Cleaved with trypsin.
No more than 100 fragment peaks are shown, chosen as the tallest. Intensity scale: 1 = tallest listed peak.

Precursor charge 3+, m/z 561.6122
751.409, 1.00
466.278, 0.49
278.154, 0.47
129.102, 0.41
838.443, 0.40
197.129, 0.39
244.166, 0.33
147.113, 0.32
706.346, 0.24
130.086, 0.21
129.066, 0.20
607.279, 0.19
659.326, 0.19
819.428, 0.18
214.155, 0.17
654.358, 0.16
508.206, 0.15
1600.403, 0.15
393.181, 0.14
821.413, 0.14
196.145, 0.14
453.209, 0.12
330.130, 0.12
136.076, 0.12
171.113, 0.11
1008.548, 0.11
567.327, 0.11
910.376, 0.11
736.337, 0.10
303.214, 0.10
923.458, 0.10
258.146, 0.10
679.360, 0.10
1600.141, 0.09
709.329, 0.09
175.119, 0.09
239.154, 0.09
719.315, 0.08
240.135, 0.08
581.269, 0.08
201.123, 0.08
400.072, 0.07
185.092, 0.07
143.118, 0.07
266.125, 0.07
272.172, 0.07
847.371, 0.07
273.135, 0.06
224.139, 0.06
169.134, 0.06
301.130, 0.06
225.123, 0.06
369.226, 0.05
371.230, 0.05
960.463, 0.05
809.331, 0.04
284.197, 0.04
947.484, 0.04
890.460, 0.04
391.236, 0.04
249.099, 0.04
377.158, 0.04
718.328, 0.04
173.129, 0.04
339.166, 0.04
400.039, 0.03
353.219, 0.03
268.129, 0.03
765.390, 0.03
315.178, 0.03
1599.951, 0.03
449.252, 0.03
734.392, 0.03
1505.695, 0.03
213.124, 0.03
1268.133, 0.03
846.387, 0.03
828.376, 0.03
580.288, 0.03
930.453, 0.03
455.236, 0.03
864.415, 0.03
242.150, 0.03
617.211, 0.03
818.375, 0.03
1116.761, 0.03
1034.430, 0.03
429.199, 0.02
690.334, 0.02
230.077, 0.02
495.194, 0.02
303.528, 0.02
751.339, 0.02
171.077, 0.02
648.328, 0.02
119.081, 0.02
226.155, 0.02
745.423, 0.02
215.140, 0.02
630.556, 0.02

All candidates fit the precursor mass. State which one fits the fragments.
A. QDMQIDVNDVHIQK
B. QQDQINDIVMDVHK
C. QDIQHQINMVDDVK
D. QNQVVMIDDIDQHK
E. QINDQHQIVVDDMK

E. Tally of matched b and y ions: 1 for A, 1 for B, 3 for C, 1 for D and 10 for E.

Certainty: 99%
Labelled peaks:
y1-H2O: 129.102
y1-NH3: 130.086
y1: 147.113
a2: 214.155
b2-H2O: 224.139
b2-NH3: 225.123
b2: 242.150
y2: 278.154
int VDD: 330.130
b3-NH3: 339.166
y3: 393.181
int VVDD: 429.199
b4-H2O: 453.209
int NDQH: 495.194
y4: 508.206
b5-H2O: 581.269
y5: 607.279
y6: 706.346
b6-H2O: 718.328
b6-NH3: 719.315
b6: 736.337
y7: 819.428
b7-H2O: 846.387
b7-NH3: 847.371
y8-NH3: 930.453
y8: 947.484
b8-NH3: 960.463
Probably co-isolated: LGLSPSTPPPR [z=2] - b2 171.113, y1 175.119, y2 272.172, b3 284.197, y3 369.226, b4 371.230, y4 466.278, y5 567.327, y6 654.358, y7 751.409, y8 838.443, y10 1008.548